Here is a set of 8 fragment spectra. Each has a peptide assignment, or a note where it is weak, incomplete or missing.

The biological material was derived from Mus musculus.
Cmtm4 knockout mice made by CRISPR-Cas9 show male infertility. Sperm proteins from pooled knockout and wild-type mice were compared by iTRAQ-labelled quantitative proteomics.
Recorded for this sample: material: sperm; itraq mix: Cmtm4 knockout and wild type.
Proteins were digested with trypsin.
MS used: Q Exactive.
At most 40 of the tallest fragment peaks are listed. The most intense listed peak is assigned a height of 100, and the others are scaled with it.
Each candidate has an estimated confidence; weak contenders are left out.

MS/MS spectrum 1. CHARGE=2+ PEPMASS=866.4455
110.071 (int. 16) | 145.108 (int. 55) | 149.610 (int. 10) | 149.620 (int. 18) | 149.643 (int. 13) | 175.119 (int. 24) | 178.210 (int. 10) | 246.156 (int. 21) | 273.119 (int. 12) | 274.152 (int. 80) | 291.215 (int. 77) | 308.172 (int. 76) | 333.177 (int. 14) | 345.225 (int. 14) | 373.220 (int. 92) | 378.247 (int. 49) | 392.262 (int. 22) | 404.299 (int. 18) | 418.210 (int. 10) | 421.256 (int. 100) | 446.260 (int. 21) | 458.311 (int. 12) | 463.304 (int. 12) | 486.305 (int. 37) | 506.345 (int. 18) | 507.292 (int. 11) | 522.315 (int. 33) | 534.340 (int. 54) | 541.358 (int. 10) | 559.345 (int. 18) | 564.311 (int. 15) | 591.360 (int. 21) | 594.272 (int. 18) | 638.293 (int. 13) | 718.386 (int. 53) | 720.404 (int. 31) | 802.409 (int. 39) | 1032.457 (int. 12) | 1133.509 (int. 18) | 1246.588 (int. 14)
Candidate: [iTRAQ4plex]-EVILTN[Ammonia-loss]GC[Carbamidomethyl]PGGESK[iTRAQ4plex] 0.70
Measured neutral mass: 1730.876 Da
Annotation: 145.11 whole tag, 246.16 a1, 274.15 b1, 291.22 y1, 345.23 a2, 373.22 b2, 378.25 y2, 458.31 a3, 486.31 b3, 507.29 y3, 564.31 y4, 718.39 y6, 1032.46 y9, 1133.51 y10, 1246.59 y11

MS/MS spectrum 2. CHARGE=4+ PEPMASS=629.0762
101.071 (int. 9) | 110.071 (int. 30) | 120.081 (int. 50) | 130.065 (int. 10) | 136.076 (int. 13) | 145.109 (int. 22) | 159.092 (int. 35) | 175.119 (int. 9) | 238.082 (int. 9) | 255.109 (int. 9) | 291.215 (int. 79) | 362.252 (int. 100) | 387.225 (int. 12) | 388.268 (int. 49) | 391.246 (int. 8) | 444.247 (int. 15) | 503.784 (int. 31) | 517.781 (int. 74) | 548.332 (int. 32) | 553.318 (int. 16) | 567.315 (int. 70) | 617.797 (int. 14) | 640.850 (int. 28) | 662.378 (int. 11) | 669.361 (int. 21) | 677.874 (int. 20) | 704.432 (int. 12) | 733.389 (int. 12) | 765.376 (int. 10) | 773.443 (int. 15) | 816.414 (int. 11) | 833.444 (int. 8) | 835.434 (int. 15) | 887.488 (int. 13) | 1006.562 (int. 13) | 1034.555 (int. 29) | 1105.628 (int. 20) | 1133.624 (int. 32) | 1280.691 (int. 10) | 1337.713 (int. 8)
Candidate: [iTRAQ4plex]-IFRPDNFVFGQSGAGNNWAK[iTRAQ4plex] 0.99
Molecular formula: C110[13C]6H169N31[15N]2O30
Mass error: -3.9 ppm
Measured neutral mass: 2512.276 Da
Annotation: 101.07 imm Q, 120.08 imm F, 145.11 whole tag, 159.09 imm W, 291.22 y1, 362.25 y2, 387.23 b5++, 444.25 b6++, 517.78 b7++, 548.33 y3, 567.32 b8++, 640.85 b9++, 662.38 y4, 669.36 b10++, 733.39 b11++, 773.44 b5, 816.41 y6-NH3, 833.44 y6, 887.49 b6, 1006.56 a7, 1034.56 b7, 1105.63 a8, 1133.62 b8, 1280.69 b9, 1337.71 b10

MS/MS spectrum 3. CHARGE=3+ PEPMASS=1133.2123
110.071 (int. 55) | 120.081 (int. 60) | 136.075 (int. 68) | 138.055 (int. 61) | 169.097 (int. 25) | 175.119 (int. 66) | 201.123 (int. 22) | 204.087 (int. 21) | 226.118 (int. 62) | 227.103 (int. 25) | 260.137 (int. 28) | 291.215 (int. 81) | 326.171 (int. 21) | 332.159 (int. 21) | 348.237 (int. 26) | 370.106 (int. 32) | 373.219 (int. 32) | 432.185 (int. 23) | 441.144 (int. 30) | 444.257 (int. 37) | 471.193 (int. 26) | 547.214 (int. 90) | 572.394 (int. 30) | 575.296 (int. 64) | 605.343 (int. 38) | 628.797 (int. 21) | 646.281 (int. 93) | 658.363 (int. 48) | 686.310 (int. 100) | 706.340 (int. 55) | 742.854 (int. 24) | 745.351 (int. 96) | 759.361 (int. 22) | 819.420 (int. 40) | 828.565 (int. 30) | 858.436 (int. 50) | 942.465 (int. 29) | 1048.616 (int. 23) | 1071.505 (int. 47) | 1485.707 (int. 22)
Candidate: [iTRAQ4plex]-DLAMMIHDQGDLIDSIEANVESSEVHVER with an M+1 precursor 0.85
Molecular formula: C139[13C]3H230N39[15N]O52S2
Protein's organism: Mus musculus
Measured neutral mass: 3396.615 Da (M+1 peak)
Annotation: 110.07 imm H, 175.12 y1, 260.14 b1, 373.22 b2, 444.26 b3, 575.30 b4, 628.80 b10++, 686.31 b11++, 706.34 b5, 742.85 b12++, 819.42 b6, 942.47 y8, 1071.51 b8

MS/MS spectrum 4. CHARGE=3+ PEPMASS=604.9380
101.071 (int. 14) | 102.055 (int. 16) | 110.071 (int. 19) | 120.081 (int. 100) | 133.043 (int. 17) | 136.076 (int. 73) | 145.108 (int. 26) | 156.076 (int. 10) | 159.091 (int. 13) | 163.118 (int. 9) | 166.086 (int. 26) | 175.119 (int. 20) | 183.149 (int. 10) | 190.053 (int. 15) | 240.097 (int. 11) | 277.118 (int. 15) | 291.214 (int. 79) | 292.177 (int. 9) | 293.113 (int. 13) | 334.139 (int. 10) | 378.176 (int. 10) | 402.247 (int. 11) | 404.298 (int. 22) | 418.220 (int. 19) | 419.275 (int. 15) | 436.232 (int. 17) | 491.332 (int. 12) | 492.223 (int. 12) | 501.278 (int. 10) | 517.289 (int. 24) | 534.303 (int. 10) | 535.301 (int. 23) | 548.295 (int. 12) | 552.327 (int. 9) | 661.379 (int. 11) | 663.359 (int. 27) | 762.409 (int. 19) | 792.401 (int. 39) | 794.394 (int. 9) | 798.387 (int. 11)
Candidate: [iTRAQ4plex]-FGSVQEYEAC[Carbamidomethyl]FGQF 0.90
Molecular formula: C80[13C]3H113N18[15N]O25S
Mass error: -1.4 ppm
Protein's organism: Mus musculus
Measured neutral mass: 1811.792 Da
Annotation: 101.07 imm Q, 102.06 imm E, 120.08 imm F, 133.04 imm C(cam), 136.08 imm Y, 145.11 whole tag, 166.09 y1, 277.12 y2-NH3, 292.18 b1, 293.11 EY internal, 334.14 y3-NH3, 418.22 b3-H2O, 436.23 b3, 517.29 b4-H2O, 535.30 b4, 663.36 b5, 792.40 b6

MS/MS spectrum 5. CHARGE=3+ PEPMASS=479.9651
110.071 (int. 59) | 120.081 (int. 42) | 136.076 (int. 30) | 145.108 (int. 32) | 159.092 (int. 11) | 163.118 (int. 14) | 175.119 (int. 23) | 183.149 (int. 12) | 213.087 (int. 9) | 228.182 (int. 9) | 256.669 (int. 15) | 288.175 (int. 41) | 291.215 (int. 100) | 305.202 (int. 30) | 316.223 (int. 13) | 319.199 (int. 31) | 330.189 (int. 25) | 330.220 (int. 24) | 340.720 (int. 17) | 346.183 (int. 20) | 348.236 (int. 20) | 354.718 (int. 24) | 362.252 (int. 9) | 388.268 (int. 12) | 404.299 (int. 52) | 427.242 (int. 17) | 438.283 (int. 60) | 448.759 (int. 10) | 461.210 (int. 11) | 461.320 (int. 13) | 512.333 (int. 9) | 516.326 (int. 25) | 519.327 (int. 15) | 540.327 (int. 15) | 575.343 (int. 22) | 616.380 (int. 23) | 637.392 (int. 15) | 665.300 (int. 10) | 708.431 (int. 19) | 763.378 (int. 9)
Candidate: [iTRAQ4plex]-K[iTRAQ4plex]GYAIPDLK[iTRAQ4plex] with an M+1 precursor 0.99
Molecular formula: C59[13C]9H113N14[15N]3O16
Protein's organism: Mus musculus
Measured neutral mass: 1436.873 Da (M+1 peak)
Annotation: 136.08 imm Y, 145.11 whole tag, 291.22 y1, 319.20 b3++, 354.72 b4++, 404.30 y2, 519.33 y3, 616.38 y4, 637.39 b3, 708.43 b4

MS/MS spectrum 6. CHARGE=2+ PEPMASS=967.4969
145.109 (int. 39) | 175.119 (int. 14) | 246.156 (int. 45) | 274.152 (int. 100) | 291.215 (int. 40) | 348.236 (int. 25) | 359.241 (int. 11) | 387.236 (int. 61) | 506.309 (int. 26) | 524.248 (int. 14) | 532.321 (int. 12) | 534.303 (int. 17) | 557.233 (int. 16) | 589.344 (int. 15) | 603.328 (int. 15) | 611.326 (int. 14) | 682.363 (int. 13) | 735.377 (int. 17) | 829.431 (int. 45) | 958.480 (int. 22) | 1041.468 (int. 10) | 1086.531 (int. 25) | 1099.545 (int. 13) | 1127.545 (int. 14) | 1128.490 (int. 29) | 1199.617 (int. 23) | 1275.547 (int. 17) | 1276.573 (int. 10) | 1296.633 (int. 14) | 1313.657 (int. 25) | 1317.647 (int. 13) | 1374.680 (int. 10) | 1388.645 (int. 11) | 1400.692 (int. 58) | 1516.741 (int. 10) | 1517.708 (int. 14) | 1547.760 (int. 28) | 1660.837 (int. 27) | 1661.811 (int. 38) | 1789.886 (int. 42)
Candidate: [iTRAQ4plex]-ELFSNLQEFAGPSGK[iTRAQ4plex] with a sodium ion in place of a proton (+21.982 Da) (unlocalised) 0.90
Measured neutral mass: 1932.979 Da
Annotation: 145.11 whole tag, 246.16 a1, 274.15 b1, 291.22 y1, 348.24 y2, 359.24 a2, 387.24 b2, 506.31 a3, 532.32 y4, 534.30 b3, 589.34 y5, 603.33 b4-H2O, 735.38 b5, 958.48 y8, 1086.53 y9, 1099.55 a8, 1127.55 b8, 1199.62 y10, 1296.63 y11-NH3, 1313.66 y11, 1400.69 y12, 1547.76 y13, 1660.84 y14

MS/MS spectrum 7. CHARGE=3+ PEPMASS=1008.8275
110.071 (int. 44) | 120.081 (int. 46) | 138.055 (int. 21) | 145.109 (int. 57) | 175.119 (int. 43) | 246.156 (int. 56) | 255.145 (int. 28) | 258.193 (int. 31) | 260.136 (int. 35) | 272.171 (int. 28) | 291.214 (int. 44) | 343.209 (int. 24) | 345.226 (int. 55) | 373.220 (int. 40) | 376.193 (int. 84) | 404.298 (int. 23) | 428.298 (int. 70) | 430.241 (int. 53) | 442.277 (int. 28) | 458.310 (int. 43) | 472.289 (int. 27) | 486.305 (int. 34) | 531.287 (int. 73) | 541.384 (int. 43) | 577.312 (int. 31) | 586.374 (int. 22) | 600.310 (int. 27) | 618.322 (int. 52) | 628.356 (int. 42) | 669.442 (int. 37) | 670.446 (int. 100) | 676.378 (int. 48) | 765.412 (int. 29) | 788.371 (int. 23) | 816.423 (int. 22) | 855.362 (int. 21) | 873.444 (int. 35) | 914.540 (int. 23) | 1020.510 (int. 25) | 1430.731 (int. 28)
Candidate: [iTRAQ4plex]-TGLDSPTGFDSSDITANSFTVHWVAPR with an M+2 precursor 0.95
Molecular formula: C131[13C]3H200N35[15N]O44
Protein's organism: Mus musculus
Measured neutral mass: 3023.461 Da (M+2 peak)
Annotation: 110.07 imm H, 120.08 imm F, 145.11 whole tag, 175.12 y1, 246.16 b1, 255.15 y2-NH3, 272.17 y2, 343.21 y3, 442.28 y4, 531.29 b4, 618.32 b5, 628.36 y5, 765.41 y6, 816.42 b7, 873.44 b8, 1020.51 b9

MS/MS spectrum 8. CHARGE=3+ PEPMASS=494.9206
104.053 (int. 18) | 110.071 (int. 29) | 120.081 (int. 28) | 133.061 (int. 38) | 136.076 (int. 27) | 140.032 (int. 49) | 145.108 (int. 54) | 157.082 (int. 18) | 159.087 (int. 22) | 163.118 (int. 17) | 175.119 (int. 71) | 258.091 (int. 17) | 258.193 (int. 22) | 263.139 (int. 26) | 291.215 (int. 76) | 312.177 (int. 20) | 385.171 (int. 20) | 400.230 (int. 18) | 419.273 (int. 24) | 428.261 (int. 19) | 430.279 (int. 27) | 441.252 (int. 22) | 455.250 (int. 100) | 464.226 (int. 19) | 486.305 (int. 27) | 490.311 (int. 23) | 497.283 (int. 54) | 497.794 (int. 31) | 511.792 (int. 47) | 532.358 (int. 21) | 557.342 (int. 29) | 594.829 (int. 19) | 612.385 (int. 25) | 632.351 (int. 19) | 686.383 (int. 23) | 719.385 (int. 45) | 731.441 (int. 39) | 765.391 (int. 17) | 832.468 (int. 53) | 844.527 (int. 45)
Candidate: [iTRAQ4plex]-SEEFK[iTRAQ4plex]LPC[Carbamidomethyl]AN 0.35
Measured neutral mass: 1481.740 Da
Annotation: 120.08 imm F, 133.06 y1, 145.11 whole tag, 455.25 b5++, 511.79 b6++